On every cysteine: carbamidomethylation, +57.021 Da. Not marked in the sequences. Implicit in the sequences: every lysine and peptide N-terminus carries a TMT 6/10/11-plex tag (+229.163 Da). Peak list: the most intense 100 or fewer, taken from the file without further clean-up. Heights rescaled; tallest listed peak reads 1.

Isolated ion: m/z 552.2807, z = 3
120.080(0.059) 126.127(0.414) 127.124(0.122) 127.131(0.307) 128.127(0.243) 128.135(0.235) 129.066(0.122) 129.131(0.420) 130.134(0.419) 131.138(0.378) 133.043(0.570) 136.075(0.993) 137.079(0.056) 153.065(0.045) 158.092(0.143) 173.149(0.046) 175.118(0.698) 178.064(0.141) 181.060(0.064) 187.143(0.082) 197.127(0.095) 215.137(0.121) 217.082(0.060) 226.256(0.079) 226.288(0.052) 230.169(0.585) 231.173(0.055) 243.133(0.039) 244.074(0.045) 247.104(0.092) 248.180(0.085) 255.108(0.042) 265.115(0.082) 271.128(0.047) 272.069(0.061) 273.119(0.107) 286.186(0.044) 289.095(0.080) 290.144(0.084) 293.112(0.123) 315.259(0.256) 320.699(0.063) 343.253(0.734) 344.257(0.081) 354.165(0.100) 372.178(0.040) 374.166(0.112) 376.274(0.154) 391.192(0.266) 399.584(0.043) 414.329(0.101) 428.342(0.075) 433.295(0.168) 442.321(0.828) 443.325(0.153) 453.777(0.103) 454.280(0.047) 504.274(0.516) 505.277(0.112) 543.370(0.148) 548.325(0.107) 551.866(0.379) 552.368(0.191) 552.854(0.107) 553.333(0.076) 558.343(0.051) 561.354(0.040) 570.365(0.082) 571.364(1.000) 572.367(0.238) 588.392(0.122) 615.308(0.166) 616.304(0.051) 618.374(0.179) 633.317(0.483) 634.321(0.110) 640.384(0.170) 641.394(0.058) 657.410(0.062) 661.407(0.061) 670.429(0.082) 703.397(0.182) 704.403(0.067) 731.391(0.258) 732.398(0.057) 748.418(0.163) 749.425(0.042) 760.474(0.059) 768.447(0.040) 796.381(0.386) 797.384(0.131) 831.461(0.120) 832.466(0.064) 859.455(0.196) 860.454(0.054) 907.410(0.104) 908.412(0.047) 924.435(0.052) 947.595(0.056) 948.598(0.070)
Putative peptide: LVECQYELTDR
ID confidence: 0.99
Chemical formula: C68[13C]4H116N17[15N]O24S
Calculated monoisotopic mass: 1653.8235 Da
Mass error: -2.0 ppm
Matched intensity: 77%
Bond coverage: 10 of 10
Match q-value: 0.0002
Protein: ARF GTPase-activating protein GIT1 (GIT1, Q9Y2X7)
Stretches of unproven order: none
Annotation: 571.36 [b3]; 136.08 [imm(Y)]; 442.32 [b2]; 343.25 [b1]; 175.12 [y1]; 230.17 [intact tag]; 133.04 [imm(C(cam))]; 504.27 [y4]; 633.32 [y5]; 129.13 [tag reporter]; 130.13 [tag reporter]; 126.13 [tag reporter]; 796.38 [y6]; 131.14 [tag reporter]; 127.13 [tag reporter]; 391.19 [y3]; 731.39 [b4]; 315.26 [a1]; 128.13 [tag reporter]; 572.37 [b3 isotope]; 128.14 [tag reporter]; 859.46 [b5]; 703.40 [a4]; 615.31 [y5-H2O]; 443.33 [b2 isotope]; 543.37 [a3]; 158.09 [y1-NH3]; 797.38 [y6 isotope]; 293.11 [int. YE]; 127.12 [tag reporter]; 215.14 [int. LT]; 831.46 [a5]; 374.17 [y3-NH3]; 505.28 [y4 isotope]; 634.32 [y5 isotope]; 273.12 [y2-NH3]; 907.41 [y7-NH3]; 414.33 [a2]; 197.13 [int. LT-H2O]; 290.14 [y2]; 265.12 [int. YE-CO]; 187.14 [int. LT-CO]; 344.26 [b1 isotope]; 289.10 [int. CQ]; 704.40 [a4 isotope]; 832.47 [a5 isotope]; 217.08 [int. TD]; 732.40 [b4 isotope]; 137.08 [imm(Y) isotope]; 231.17 [intact tag isotope]; 860.45 [b5 isotope]; 924.44 [y7]; 908.41 [y7-NH3 isotope]; 243.13 [int. EL]

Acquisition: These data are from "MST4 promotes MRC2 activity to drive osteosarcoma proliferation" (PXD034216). Biological source: Homo sapiens. Experimental condition: strain: SaOS-2; material: osteosarcoma cells; tmt mix: MST4 overexpression and empty vector control, three replicates each. Protease: trypsin. For these measurements the instrument was Orbitrap Fusion and fragmentation was done by HCD.